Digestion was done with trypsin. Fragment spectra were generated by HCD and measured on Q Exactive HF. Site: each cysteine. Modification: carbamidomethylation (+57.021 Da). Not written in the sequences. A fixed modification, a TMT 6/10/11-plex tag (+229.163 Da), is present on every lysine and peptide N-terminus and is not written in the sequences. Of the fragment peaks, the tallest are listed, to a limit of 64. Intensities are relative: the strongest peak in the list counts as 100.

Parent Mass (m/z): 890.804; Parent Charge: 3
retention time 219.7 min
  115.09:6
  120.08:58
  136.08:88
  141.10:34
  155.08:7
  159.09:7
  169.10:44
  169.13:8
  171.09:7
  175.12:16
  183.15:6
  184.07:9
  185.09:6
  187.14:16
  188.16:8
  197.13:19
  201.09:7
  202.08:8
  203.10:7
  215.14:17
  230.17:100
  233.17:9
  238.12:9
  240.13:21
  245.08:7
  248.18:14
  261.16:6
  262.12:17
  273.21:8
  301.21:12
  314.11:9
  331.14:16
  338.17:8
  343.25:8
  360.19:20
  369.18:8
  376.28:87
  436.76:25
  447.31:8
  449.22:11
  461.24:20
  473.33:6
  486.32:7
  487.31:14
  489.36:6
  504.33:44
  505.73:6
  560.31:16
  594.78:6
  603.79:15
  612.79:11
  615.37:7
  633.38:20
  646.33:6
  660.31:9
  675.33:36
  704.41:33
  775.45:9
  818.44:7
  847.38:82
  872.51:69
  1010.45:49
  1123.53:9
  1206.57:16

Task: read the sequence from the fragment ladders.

Precursor at m/z 890.804 and 3+, hence neutral mass 2669.390 Da.

y-ion ladder, read starting at the C-terminus, from H2O plus a proton (19.018):
y1 376.28: +357.26 = K(+229.16)
y2 504.33: +128.05 = Q
y3 633.38: +129.05 = E
y4 704.41: +71.03 = A
y5 775.45: +71.04 = A
y6 872.51: +97.06 = P
Beyond the last y ion, up to the whole peptide (MH+): 1797.89 = unidentified residues

b series read N-terminus first; origin at a proton (1.007):
b1 301.21: +300.20 = A with the terminal +229.16
b2 461.24: +160.03 = C(+57.02)
b3 560.31: +99.07 = V
b4 675.33: +115.02 = D
b6 847.38: +172.05 = a gap (could be D + G, in either order)
b7 1010.45: +163.07 = Y
b8 1123.53: +113.08 = L/I

b 1123.53 plus y 872.51 differs from the neutral mass plus two protons by 675.36 = unidentified residues

Putting the steps together: ACVD{172.05}YL{675.36}PAAEQK. This is not a full sequence. L stands for leucine or isoleucine, which have the same mass.

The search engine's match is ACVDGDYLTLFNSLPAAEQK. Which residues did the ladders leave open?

172.05 = GD (calculated 172.048)
675.36 = TLFNSL (calculated 675.359)
The peptide's calculated mass is 2669.378 Da.

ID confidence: 0.99
Peak identities: 120.08: F immonium, 136.08: Y immonium, 141.10: internal PA-CO, 169.10: internal PA, 184.07: internal NS-H2O, 187.14: internal LT-CO, 197.13: internal LT-H2O, 201.09: internal AE, 202.08: internal NS, 215.14: internal LT, 230.17: cleaved tag, 233.17: internal LF-CO, 240.13: internal PAA, 261.16: internal LF, 262.12: internal FN, 273.21: a1, 301.21: b1, 369.18: internal PAAE, 376.28: y1, 436.76: y6^2, 461.24: b2, 486.32: y2-H2O, 487.31: y2-NH3, 504.33: y2, 560.31: b3, 615.37: y3-H2O, 633.38: y3, 675.33: b4, 704.41: y4, 775.45: y5, 847.38: b6, 872.51: y6, 1010.45: b7, 1123.53: b8, 1206.57: b9-H2O